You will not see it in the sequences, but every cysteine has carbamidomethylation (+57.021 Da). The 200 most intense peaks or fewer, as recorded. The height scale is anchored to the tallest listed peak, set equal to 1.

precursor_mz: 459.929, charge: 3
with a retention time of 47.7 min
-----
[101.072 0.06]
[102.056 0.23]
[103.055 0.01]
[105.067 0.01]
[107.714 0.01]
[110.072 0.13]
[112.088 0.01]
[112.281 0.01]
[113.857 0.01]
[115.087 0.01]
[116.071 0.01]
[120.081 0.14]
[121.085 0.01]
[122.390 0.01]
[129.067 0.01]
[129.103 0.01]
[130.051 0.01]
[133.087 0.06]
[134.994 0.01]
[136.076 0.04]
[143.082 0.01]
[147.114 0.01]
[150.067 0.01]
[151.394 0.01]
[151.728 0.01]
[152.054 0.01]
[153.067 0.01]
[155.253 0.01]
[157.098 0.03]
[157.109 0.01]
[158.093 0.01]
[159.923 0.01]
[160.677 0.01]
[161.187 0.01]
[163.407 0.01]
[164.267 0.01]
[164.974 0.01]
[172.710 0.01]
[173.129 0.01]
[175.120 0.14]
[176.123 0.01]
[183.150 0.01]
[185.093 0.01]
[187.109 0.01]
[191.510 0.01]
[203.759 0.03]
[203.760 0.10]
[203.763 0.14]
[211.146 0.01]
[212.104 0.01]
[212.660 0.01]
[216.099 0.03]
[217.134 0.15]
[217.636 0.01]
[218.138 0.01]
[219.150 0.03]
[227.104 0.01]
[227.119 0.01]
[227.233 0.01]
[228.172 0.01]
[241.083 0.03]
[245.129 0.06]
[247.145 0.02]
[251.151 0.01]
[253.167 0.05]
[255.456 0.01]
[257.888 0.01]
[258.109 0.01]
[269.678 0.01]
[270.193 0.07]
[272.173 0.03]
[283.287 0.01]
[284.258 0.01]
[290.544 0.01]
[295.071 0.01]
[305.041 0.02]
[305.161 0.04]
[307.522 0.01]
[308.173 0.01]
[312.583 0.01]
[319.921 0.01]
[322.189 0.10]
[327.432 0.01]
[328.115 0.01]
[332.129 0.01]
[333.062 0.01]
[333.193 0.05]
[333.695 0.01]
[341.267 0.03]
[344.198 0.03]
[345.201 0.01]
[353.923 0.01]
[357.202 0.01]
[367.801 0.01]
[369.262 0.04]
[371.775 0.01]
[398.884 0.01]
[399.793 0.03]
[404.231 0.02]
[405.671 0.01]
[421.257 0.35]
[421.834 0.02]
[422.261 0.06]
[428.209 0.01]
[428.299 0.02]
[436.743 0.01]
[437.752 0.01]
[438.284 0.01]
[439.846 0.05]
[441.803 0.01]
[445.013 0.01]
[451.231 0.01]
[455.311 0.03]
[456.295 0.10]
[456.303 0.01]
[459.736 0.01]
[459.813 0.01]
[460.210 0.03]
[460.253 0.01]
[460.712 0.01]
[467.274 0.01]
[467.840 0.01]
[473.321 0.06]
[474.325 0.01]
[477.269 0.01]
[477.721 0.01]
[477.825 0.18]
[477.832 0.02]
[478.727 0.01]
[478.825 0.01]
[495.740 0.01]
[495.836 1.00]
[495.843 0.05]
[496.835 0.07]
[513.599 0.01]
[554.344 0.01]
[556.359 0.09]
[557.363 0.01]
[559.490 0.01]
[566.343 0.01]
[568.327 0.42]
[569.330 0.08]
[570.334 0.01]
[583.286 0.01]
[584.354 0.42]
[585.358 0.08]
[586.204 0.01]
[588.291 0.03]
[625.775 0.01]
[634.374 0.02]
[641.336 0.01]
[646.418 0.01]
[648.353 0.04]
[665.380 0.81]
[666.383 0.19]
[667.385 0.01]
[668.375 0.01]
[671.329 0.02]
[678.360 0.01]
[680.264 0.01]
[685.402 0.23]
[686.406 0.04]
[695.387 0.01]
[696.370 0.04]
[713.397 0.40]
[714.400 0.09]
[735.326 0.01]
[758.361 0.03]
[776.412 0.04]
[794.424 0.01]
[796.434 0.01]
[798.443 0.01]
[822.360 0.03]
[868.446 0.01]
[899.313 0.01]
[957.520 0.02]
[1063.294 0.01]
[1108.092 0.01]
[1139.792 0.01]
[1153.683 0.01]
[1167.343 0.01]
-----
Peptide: LRVSQEPFVFR (confidence 99%)
PTMs: none; Formula: C64H100N18O16; Theoretical neutral mass: 1376.7565 Da; Share of listed intensity explained: 63%; Backbone bonds with an ion: 9 of 10; Order not shown by the fragments: L1-R2
Annotation: 175.120 is y1; 322.189 is y2; 421.257 is y3; 568.327 is y4; 665.380 is y5; 333.193 is y5++; 794.424 is y6; 270.193 is b2; 369.262 is b3; 456.295 is b4; 584.354 is b5; 713.397 is b6; 357.202 is b6++; 957.520 is b8; 157.109 is y1-H2O; 158.093 is y1-NH3; 305.161 is y2-NH3; 404.231 is y3-NH3; 648.353 is y5-NH3; 776.412 is y6-H2O; 253.167 is b2-NH3; 438.284 is b4-H2O; 566.343 is b5-H2O; 695.387 is b6-H2O; 696.370 is b6-NH3; 341.267 is a3; 428.299 is a4; 556.359 is a5; 685.402 is a6; 187.109 is int. VS; 216.099 is int. SQ; 217.134 is int. PF-CO; 219.150 is int. FV-CO; 227.104 is int. EP; 245.129 is int. PF; 247.145 is int. FV; 258.109 is int. QE; 344.198 is int. PFV; 101.072 is Q immonium; 102.056 is E immonium; 112.088 is R-NH3 immonium; 120.081 is F immonium; 121.085 is F immonium M+1; 176.123 is y1 M+1; 218.138 is int. PF-CO M+1; 333.695 is y5++ M+1; 345.201 is int. PFV M+1; 422.261 is y3 M+1; 557.363 is a5 M+1; 569.330 is y4 M+1; 570.334 is y4 M+2; 585.358 is b5 M+1; 666.383 is y5 M+1; 667.385 is y5 M+2; 686.406 is a6 M+1; 714.400 is b6 M+1

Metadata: Source organism: Homo sapiens. Cleavage enzyme: trypsin. The fragments were produced by HCD.